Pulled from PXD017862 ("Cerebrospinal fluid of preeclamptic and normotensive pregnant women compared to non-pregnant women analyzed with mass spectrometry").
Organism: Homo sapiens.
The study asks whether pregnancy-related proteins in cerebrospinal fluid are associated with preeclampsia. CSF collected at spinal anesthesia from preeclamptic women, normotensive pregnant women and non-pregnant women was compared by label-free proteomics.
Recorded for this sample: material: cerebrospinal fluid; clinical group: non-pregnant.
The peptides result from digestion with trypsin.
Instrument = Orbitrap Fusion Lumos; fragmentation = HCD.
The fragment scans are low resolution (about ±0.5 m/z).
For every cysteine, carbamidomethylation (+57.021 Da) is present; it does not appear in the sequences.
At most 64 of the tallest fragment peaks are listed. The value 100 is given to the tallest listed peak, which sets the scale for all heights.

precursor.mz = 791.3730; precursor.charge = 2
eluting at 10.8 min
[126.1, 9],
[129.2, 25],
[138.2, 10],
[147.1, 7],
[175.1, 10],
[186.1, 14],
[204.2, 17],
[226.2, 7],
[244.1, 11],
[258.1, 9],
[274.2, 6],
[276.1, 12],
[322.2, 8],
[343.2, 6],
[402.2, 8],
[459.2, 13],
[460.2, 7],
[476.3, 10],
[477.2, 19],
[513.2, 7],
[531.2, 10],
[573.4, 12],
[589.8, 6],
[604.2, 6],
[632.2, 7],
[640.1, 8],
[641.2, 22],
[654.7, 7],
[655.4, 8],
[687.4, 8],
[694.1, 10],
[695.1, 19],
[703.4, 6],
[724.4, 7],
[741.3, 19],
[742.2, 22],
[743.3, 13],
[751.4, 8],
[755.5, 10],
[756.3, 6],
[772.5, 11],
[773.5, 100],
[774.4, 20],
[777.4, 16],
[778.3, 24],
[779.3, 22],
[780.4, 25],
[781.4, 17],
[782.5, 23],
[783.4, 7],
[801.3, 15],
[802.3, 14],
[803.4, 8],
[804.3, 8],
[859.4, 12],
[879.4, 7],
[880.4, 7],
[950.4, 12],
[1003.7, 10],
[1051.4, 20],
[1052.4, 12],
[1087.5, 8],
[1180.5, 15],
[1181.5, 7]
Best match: ASDKETAQFQAEEK 0.99
Calculated monoisotopic mass: 1580.7318 Da; Matched intensity: 27%; Bonds covered: 9 of 13; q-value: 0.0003; From protein: Coiled-coil domain-containing glutamate-rich protein 2 (CCER2, I3L3R5); Protein positions: 173-186; Residues the ladder does not order: A1-D3, F9-Q10, A11-E12
Explained peaks: 129.2 y1-H2O, 147.1 y1, 258.1 y2-H2O, 274.2 b3, 276.1 y2, 402.2 b4, 459.2 y4-NH3, 476.3 y4, 513.2 b5-H2O, 531.2 b5, 632.2 b6, 654.7 y11++, 703.4 b7, 751.4 y6, 782.5 precursor-H2O++, 879.4 y7, 950.4 y8, 1051.4 y9, 1052.4 y9 M+1, 1180.5 y10, 1181.5 y10 M+1